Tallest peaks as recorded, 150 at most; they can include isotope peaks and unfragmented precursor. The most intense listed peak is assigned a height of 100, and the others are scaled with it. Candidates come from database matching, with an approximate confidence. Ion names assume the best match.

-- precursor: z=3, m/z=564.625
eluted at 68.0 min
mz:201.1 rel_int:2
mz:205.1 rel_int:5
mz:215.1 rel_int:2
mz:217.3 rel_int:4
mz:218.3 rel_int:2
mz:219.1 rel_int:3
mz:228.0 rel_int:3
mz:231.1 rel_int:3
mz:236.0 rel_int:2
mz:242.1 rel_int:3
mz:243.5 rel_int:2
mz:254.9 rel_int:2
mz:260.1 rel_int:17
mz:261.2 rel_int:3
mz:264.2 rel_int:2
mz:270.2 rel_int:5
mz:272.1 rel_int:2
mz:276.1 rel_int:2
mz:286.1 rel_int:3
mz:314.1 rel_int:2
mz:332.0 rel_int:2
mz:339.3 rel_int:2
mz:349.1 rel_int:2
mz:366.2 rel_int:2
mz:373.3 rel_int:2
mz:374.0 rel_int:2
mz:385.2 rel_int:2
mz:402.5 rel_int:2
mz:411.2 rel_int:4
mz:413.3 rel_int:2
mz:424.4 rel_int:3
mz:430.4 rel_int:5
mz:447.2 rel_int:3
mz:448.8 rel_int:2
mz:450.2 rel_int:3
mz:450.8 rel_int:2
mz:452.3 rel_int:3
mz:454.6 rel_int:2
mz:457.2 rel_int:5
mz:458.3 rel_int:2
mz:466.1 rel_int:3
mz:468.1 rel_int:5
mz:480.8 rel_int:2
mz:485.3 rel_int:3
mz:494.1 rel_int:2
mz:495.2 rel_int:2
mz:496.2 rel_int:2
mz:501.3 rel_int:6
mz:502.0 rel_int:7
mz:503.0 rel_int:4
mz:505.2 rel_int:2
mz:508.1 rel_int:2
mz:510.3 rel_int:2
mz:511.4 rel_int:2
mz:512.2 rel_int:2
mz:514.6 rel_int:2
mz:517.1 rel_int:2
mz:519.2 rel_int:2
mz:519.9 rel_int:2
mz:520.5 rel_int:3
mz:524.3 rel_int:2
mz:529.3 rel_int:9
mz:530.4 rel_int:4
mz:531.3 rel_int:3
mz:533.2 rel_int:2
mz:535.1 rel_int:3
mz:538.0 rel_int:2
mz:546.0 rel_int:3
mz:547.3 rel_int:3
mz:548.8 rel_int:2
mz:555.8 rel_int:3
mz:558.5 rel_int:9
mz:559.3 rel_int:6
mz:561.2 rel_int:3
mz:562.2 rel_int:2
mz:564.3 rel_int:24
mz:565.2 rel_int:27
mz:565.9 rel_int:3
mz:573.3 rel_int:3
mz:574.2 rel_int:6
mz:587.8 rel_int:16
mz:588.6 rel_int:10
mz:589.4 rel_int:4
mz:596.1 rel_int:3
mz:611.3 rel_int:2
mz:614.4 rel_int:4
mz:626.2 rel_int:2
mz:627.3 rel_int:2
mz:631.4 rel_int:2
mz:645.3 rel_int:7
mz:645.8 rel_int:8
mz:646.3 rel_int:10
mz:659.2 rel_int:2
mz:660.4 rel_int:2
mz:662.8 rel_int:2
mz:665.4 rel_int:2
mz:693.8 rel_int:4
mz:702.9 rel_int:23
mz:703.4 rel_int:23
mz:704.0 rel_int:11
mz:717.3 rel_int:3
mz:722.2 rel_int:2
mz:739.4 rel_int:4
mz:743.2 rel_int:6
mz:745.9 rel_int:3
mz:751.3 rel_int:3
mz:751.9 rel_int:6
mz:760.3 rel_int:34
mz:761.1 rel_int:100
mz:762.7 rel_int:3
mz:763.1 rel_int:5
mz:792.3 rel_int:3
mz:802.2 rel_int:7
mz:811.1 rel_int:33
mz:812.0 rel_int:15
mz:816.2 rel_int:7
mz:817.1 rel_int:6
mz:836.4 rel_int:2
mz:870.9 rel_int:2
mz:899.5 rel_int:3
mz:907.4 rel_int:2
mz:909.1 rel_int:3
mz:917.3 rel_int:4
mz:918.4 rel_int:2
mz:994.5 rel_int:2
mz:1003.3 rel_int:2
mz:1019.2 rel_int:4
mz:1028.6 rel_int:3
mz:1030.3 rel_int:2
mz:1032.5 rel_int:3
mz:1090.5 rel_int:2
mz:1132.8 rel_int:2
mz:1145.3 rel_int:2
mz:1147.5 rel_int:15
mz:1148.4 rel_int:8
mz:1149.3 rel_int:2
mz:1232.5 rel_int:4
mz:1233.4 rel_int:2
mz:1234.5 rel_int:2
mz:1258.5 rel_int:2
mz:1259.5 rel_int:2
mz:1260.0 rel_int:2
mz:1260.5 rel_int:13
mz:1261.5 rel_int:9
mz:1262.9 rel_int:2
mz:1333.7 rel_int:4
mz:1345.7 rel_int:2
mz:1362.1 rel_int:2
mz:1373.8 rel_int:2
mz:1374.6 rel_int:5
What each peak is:
* 430.4 = y4
* 501.3 = y5
* 614.4 = y6
* 899.5 = y8
* 645.8 = y11^2
* 702.9 = y12^2
* 760.3 = y13^2
* 811.1 = y14^2
* 260.1 = y2 or a3
Candidate: ATDDDFQRELAGILK
Confidence: high, 99%
Lower-ranked matches: n/a
Mods: none | Formula: C73H118N20O26 | Theoretical neutral mass: 1690.8526 Da | Bond coverage: 8 of 14 | Cleavage: one end was not made by the enzyme | Order not fixed by the main ion series: D5-Q7, R8-E9, G12-K15

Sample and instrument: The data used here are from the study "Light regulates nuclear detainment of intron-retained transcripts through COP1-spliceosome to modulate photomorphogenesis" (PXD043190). organism=Arabidopsis thaliana. The digesting enzyme was trypsin. The mass spectrometer used was Orbitrap Fusion, with HCD as the fragmentation method. Fragment tolerance: 0.5 m/z.